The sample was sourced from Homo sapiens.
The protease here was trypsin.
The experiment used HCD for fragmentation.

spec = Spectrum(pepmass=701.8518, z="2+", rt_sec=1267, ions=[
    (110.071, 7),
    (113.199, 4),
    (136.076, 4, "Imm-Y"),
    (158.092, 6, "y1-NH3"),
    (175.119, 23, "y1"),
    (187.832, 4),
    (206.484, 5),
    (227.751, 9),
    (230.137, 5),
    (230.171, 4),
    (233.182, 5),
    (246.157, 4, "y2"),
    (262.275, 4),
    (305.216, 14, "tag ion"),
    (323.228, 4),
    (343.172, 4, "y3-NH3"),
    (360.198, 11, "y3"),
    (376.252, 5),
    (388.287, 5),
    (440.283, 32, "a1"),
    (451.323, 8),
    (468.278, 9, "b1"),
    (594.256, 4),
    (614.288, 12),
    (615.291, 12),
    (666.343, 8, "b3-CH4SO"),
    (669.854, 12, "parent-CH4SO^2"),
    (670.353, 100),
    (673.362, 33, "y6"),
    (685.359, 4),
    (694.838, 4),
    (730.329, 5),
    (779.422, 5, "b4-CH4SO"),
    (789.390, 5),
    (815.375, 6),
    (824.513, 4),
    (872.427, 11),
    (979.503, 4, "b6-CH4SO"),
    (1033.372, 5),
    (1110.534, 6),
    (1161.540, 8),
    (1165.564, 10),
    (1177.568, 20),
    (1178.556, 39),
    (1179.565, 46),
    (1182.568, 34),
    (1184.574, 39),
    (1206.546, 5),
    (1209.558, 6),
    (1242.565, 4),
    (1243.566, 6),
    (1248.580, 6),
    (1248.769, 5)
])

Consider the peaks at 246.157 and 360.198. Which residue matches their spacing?
The difference is 114.041, which corresponds to asparagine (N), residue mass 114.043.

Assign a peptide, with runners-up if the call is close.
(tmtpro)-YM(ox)DLAENAR
Match confidence: 0.99